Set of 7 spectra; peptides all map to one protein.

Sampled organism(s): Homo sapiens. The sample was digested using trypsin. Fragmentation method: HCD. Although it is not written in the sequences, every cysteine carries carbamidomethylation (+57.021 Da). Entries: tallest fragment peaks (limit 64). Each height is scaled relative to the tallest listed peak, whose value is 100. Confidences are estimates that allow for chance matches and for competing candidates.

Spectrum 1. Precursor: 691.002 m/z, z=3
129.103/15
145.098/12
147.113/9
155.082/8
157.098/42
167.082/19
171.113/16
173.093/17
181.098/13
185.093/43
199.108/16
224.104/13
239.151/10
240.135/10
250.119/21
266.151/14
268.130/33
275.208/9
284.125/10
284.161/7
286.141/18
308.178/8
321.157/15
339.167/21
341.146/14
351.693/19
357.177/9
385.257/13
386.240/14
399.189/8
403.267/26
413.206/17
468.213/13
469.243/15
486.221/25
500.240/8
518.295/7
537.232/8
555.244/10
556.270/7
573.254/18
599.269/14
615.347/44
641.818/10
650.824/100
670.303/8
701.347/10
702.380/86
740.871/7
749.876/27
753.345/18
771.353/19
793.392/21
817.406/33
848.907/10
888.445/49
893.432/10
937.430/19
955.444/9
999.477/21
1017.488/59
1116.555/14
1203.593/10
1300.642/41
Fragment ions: 129.103 is y1-H2O, 145.098 is int(TA-CO), 147.113 is y1, 155.082 is int(TA-H2O), 157.098 is a2, 167.082 is b2-H2O, 171.113 is int(PT-CO), 173.093 is int(TA), 181.098 is int(PT-H2O), 185.093 is b2, 199.108 is int(PT), 266.151 is int(PSV-H2O), 268.130 is b3-H2O, 275.208 is y2, 284.161 is int(PSV), 286.141 is b3, 308.178 is y5^2+, 339.167 is b4-H2O, 341.146 is int(PDQ), 351.693 is y6^2+, 357.177 is b4, 385.257 is y3-H2O, 386.240 is y3-NH3, 399.189 is int(PTAQ[Deamidated]), 403.267 is y3, 413.206 is int(PSVE), 468.213 is b5-H2O, 469.243 is int(PDQK), 486.221 is b5, 500.240 is y9-H2O^2+, 518.295 is y4, 555.244 is b6-H2O, 573.254 is b6, 599.269 is int(PSVEAD), 615.347 is y5, 641.818 is y12-H2O^2+, 650.824 is y12^2+, 670.303 is b7, 701.347 is y13^2+, 702.380 is y6, 740.871 is y14-H2O^2+, 749.876 is y14^2+, 753.345 is b8-H2O, 771.353 is b8, 793.392 is y15^2+, 817.406 is y7, 848.907 is y16-H2O^2+, 888.445 is y8, 893.432 is y17^2+, 937.430 is b10-H2O, 955.444 is b10, 999.477 is y9-H2O, 1017.488 is y9, 1116.555 is y10, 1203.593 is y11, 1300.642 is y12
Possible identities:
* SPTAQ[Deamidated]SPTPSVEADSPDQKK	95%

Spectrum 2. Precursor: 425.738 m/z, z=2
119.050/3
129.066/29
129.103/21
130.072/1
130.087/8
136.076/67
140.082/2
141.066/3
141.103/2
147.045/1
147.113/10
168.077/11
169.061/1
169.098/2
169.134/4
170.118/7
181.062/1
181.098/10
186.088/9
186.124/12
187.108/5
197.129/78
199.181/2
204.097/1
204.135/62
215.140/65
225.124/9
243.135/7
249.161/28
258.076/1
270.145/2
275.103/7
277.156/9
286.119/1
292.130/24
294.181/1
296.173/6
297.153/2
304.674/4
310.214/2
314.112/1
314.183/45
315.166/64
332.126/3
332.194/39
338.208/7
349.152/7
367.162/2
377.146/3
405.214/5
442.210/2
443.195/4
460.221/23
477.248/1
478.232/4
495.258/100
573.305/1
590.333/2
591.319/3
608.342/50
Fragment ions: 129.103 is y1-H2O, 130.087 is y1-NH3, 136.076 is immonium Y, 147.113 is y1, 186.088 is int(QG), 186.124 is y2-H2O, 187.108 is y2-NH3, 204.135 is y2, 215.140 is a2, 225.124 is b2-H2O, 243.135 is b2, 249.161 is int(LY-CO), 277.156 is int(LY), 292.130 is int(YQ), 304.674 is y5^2+, 314.183 is y3-H2O, 315.166 is y3-NH3, 332.194 is y3, 338.208 is b3-H2O, 349.152 is int(YQG), 405.214 is int(LYQ), 477.248 is y4-H2O, 478.232 is y4-NH3, 495.258 is y4, 591.319 is y5-NH3, 608.342 is y5
Possible identities:
* EILYQGK	99%

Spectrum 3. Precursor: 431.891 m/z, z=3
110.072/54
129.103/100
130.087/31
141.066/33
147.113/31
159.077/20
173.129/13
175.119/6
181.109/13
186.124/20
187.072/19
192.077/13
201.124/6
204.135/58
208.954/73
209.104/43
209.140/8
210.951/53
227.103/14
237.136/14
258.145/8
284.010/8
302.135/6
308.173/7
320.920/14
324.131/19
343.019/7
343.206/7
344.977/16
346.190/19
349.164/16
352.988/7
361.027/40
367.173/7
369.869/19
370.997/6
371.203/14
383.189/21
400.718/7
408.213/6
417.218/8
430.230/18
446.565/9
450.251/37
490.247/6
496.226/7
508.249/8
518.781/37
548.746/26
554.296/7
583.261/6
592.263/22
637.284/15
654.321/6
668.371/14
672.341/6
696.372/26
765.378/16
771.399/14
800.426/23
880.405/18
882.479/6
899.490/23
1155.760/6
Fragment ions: 110.072 is immonium H, 129.103 is y1-H2O, 130.087 is y1-NH3, 147.113 is y1, 159.077 is a2, 186.124 is y2-H2O, 187.072 is b2, 204.135 is y2, 308.173 is int(AHV), 324.131 is int(DAH), 343.206 is y6^2+, 346.190 is y9^3+, 369.869 is y10^3+, 371.203 is int(VN[Deamidated]R), 383.189 is b7^2+, 400.718 is y7^2+, 408.213 is y11^3+, 430.230 is y4, 450.251 is y8^2+, 518.781 is y9^2+, 554.296 is y10^2+, 668.371 is y6-NH3, 800.426 is y7, 882.479 is y8-NH3, 899.490 is y8
Possible identities:
* ADAHVN[Deamidated]RVPEGK	99%

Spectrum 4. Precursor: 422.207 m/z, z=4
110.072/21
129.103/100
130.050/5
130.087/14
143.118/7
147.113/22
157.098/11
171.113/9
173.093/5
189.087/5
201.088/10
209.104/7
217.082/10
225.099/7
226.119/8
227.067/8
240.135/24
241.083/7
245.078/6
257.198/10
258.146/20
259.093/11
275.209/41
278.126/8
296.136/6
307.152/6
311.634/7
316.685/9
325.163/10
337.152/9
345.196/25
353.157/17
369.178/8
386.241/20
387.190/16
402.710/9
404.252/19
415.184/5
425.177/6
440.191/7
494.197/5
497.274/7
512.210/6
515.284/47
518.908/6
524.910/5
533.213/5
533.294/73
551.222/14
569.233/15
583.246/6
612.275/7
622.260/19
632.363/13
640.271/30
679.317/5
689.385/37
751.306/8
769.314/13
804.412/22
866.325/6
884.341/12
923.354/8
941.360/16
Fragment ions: 110.072 is immonium H, 129.103 is y1-H2O, 130.087 is y1-NH3, 143.118 is a2, 147.113 is y1, 157.098 is int(GV), 171.113 is b2, 173.093 is int(EA-CO), 189.087 is int(SE-CO), 201.088 is int(EA), 209.104 is int(AH), 217.082 is int(SE), 225.099 is int(HS), 227.067 is int(EN[Deamidated]-H2O), 240.135 is b3-H2O, 241.083 is int(EE-H2O), 245.078 is int(EN[Deamidated]), 257.198 is y2-H2O, 258.146 is b3, 259.093 is int(EE), 275.209 is y2, 278.126 is int(SAH-H2O), 296.136 is int(SAH), 316.685 is y5^2+, 345.196 is y6^2+, 353.157 is int(GSAH), 369.178 is int(EEK-H2O), 386.241 is y3-H2O, 387.190 is int(EEK), 402.710 is y7^2+, 404.252 is y3, 415.184 is int(GVEE), 425.177 is int(AHSE), 515.284 is y4-H2O, 524.910 is y15^3+, 533.294 is y4, 632.363 is y5, 679.317 is y12^2+, 689.385 is y6, 804.412 is y7
Possible identities:
* LGSAHSEAEN[Deamidated]GVEEKK	99%

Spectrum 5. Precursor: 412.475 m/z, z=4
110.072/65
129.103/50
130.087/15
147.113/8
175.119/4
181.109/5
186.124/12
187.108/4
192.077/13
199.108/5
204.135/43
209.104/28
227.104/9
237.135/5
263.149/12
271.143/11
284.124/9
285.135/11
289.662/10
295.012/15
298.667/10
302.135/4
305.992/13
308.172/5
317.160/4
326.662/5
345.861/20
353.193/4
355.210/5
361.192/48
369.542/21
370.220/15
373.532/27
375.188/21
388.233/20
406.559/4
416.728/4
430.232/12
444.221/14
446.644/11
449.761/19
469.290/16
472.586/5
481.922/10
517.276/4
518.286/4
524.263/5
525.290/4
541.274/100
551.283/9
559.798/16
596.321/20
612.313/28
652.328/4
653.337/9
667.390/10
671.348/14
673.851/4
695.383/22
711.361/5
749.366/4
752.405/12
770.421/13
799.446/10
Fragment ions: 110.072 is immonium H, 129.103 is y1-H2O, 130.087 is y1-NH3, 147.113 is y1, 181.109 is int(AH-CO), 186.124 is y2-H2O, 187.108 is y2-NH3, 199.108 is b2, 204.135 is y2, 209.104 is int(AH), 227.104 is int(PE), 237.135 is int(HV), 271.143 is b5^2+, 284.124 is int(PEG), 308.172 is int(AHV), 345.861 is y9^3+, 355.210 is b3, 369.542 is y10^3+, 370.220 is int(VNR), 373.532 is b10^3+, 375.188 is b7^2+, 406.559 is b11^3+, 430.232 is y4, 444.221 is int(TRAD), 449.761 is y8^2+, 469.290 is int(VNRV), 481.922 is b13^3+, 517.276 is y14^3+, 518.286 is y9^2+, 541.274 is b5, 551.283 is b10-NH3^2+, 559.798 is b10^2+, 612.313 is b6, 667.390 is y6-H2O, 749.366 is b7, 799.446 is y7
Possible identities:
* PTRADAHVNRVPEGK	99%

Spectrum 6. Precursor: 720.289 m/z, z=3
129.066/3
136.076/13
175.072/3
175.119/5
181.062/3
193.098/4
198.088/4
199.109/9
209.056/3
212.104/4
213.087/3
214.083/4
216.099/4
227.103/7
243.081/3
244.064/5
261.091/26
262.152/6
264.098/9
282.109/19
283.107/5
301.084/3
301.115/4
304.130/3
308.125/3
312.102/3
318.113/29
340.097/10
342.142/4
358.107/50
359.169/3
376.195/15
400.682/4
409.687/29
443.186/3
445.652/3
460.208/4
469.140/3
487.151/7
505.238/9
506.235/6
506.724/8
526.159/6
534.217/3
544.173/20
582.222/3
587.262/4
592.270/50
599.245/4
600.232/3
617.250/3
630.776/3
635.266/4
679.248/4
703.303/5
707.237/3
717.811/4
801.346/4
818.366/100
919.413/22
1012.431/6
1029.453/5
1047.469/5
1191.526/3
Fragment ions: 136.076 is immonium Y, 175.072 is int(SS), 175.119 is y1, 198.088 is int(SQ-H2O), 199.109 is int(TP), 209.056 is b2-H2O, 216.099 is int(SQ), 227.103 is int(PE), 243.081 is int(ME-H2O), 261.091 is int(ME), 262.152 is y2, 308.125 is int(GYS), 318.113 is int(MEG), 340.097 is b3-H2O, 358.107 is b3, 359.169 is y3-NH3, 376.195 is y3, 400.682 is y7-H2O^2+, 409.687 is y7^2+, 460.208 is y8^2+, 469.140 is b4-H2O, 487.151 is b4, 505.238 is y4, 526.159 is b5-H2O, 544.173 is b5, 587.262 is y11-H2O^2+, 592.270 is y5, 630.776 is y12-H2O^2+, 703.303 is y6-H2O, 707.237 is b6, 717.811 is y14-H2O^2+, 801.346 is y7-NH3, 818.366 is y7, 919.413 is y8, 1029.453 is y9-H2O, 1047.469 is y9, 1191.526 is y11
Possible identities:
* [Gln->pyro-Glu]-QDMEGYSSSGSQTPESENSR	99%

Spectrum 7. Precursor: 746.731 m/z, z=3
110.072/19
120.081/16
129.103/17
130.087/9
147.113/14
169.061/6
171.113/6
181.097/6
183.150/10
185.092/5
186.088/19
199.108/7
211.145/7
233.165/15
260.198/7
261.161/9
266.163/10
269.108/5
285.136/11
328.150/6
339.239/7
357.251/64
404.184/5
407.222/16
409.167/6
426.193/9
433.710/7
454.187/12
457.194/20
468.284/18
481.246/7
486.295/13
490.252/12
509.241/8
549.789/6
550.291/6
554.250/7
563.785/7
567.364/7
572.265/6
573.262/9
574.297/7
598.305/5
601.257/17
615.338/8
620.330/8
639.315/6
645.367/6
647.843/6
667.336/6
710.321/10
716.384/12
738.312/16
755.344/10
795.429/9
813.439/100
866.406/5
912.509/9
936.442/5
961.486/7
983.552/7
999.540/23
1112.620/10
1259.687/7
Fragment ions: 110.072 is immonium H, 120.081 is immonium F, 129.103 is y1-H2O, 130.087 is y1-NH3, 147.113 is y1, 169.061 is b2-NH3, 171.113 is int(PT-CO), 181.097 is int(PT-H2O), 183.150 is int(PL-CO), 186.088 is b2, 199.108 is int(PT), 211.145 is int(PL), 233.165 is int(LF-CO), 260.198 is y2, 261.161 is int(LF), 266.163 is int(HK), 269.108 is int(MH), 285.136 is int(HF), 328.150 is int(PTE), 339.239 is y3-H2O, 357.251 is y3, 407.222 is y7^2+, 426.193 is a4, 433.710 is b7^2+, 454.187 is b4, 457.194 is int(PTEE), 468.284 is y4-H2O, 481.246 is b8-H2O^2+, 486.295 is y4, 490.252 is b8^2+, 550.291 is int(HFHK), 554.250 is int(PTEEP), 563.785 is b9^2+, 573.262 is a5, 598.305 is y5-NH3, 601.257 is b5, 615.338 is y5, 620.330 is b10^2+, 667.336 is int(PTEEPL), 710.321 is a6, 716.384 is y6, 738.312 is b6, 795.429 is y7-H2O, 813.439 is y7, 866.406 is b7, 912.509 is y8, 961.486 is b8-H2O, 999.540 is y9, 1112.620 is y10, 1259.687 is y11
Possible identities:
* ANMHFHKLFLSVPTEEPLK	99%

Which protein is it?
GRAM domain-containing protein 2B (GRAMD2B, Q96HH9).

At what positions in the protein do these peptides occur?
LGSAHSEAENGVEEKK (24-39), SPTAQSPTPSVEADSPDQKK (44-63), ANMHFHKLFLSVPTEEPLK (108-126), EILYQGK (136-142), QDMEGYSSSGSQTPESENSR (263-282), PTRADAHVNRVPEGK (302-316), ADAHVNRVPEGK (305-316).

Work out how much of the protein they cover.
97 of 432 residues; coverage 22%.